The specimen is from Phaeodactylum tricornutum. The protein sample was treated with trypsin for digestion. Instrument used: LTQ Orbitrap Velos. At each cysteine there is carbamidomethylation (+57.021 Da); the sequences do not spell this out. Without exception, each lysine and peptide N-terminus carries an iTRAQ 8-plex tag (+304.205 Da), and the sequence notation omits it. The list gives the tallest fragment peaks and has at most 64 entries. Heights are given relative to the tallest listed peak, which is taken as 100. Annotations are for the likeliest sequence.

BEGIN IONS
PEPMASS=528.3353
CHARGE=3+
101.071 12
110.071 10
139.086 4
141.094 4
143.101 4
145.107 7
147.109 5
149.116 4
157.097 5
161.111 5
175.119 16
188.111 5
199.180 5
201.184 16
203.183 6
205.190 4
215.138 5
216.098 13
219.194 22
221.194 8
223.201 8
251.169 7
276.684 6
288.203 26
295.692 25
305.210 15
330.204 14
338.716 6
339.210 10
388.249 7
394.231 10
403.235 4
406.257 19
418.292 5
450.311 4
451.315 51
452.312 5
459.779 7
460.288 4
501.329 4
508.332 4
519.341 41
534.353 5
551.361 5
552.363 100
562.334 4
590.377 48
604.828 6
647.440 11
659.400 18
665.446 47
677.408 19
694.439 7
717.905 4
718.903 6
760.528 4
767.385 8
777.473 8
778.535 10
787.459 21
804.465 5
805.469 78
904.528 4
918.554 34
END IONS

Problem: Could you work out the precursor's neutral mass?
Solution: The value is 1581.984 Da, the product of (m/z − 1.00728) and 3.

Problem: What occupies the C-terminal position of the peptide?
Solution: That is lysine (K).

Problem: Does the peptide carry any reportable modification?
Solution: None to report.

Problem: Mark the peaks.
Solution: imm(Q) 101.071 | internal LT 215.138 | internal SQ 216.098 | y2(2+) 276.684 | whole tag 305.210 | b1 406.257 | y1 451.315 | b2-H2O 501.329 | b2 519.341 | y2-H2O 534.353 | y2 552.363 | b3 590.377 | y3-H2O 647.440 | b4-H2O 659.400 | y3 665.446 | b4 677.408 | a5 777.473 | y4 778.535 | b5-H2O 787.459 | b5 805.469 | b6 918.554

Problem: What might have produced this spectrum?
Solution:
* TLASQLLTK (confidence 99%)